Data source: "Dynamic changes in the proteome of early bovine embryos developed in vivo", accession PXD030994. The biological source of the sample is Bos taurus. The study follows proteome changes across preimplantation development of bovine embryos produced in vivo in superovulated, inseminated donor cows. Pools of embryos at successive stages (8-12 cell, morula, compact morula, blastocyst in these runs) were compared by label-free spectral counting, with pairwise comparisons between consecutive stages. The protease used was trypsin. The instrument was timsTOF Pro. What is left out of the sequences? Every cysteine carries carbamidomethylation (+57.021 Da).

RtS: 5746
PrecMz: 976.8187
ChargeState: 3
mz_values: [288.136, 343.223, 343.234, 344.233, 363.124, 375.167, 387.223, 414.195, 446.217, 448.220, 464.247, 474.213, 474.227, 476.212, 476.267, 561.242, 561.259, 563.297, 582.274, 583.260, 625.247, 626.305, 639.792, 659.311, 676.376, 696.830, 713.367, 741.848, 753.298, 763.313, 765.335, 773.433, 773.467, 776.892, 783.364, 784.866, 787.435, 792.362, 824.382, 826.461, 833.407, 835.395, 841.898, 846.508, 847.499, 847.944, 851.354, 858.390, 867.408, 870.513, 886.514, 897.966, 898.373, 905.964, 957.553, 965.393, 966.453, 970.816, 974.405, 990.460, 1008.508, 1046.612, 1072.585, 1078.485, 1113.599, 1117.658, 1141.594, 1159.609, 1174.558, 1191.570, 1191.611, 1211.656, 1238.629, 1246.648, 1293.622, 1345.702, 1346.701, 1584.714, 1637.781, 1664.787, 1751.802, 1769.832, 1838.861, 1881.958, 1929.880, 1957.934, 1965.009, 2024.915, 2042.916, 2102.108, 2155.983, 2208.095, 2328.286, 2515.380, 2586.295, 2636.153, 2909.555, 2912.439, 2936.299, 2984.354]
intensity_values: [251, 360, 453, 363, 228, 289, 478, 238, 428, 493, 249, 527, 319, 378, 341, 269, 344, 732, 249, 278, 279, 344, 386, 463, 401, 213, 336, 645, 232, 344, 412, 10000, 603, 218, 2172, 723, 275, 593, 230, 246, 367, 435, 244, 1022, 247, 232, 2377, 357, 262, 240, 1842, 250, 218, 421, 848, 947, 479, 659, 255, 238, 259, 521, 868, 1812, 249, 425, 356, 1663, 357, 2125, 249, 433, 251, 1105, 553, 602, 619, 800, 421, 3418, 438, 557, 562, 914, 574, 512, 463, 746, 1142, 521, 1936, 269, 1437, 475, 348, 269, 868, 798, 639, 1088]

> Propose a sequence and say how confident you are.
{"SGM[+15.9949]ALM[+15.9949]EVNLLSGFTVSSDAIPLSDTLK": "confident, 99%"}

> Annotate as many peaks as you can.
{"343.23": "y3-H2O", "363.12": "b4", "387.22": "y7^2+", "448.22": "a5", "476.21": "b5", "476.27": "y4", "563.30": "y5", "676.38": "y6", "773.43": "y7", "851.35": "b8", "886.51": "y8", "957.55": "y9", "965.39": "b9", "970.82": "precursor-H2O^3+", "1072.59": "y10", "1078.49": "b10", "1141.59": "y11-H2O", "1159.61": "y11", "1174.56": "b11-NH3", "1191.57": "b11", "1246.65": "y12", "1345.70": "y13", "1346.70": "y13 isotope", "1664.79": "b16-H2O", "1751.80": "b17-H2O", "1769.83": "b17", "1838.86": "b18-H2O", "2024.92": "b20-H2O", "2042.92": "b20", "2155.98": "b21"}

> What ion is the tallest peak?
For m/z 773.433, the assignment is y7: the last 7 residues (PLSDTLK), charge 1+.

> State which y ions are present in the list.
y4, y5, y6, y7, y8, y9, y10, y11, y12 and y13.

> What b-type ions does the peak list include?
b4, b5, b8, b9, b10, b11, b17, b20 and b21.